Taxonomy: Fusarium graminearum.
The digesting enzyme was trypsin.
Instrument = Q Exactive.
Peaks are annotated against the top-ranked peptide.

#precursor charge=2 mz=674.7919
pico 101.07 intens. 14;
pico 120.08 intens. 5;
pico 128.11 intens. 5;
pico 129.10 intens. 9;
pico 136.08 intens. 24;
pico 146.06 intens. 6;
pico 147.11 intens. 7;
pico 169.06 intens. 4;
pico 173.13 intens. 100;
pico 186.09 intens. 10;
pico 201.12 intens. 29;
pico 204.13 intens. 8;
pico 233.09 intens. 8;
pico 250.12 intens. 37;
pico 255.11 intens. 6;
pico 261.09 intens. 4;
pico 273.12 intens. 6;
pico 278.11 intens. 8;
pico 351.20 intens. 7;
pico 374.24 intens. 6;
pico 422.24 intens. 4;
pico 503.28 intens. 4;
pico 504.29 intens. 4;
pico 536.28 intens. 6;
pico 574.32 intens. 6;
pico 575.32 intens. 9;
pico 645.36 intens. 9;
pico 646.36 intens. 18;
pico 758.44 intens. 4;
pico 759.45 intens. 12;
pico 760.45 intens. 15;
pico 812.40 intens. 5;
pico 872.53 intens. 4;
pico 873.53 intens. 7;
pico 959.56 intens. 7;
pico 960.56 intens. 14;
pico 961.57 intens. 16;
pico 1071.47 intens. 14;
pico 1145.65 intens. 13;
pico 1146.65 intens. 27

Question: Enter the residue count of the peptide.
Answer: Residues: 12.

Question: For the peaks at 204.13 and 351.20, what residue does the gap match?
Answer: Difference 147.07, in line with phenylalanine (F) (residue mass 147.07).

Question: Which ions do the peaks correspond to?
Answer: y1 +K at 147.11 | y2 +G at 204.13 | y3 +F at 351.20 | y4 +A at 422.24 | y5 +N at 536.28 | y7 +FE at 812.40 | y10 +GSD at 1071.47 | b2 +NY at 278.11 | y1-18 at 129.10 | b2-17 at 261.09 | a2 at 250.12 | immonium F at 120.08 | immonium Y at 136.08

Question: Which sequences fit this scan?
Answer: NYGSDFENAFGK, confident

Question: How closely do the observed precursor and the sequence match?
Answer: Error in ppm: -2.9 (calculated m/z 674.7938).

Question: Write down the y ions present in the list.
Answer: y1, y2, y3, y4, y5, y7 and y10.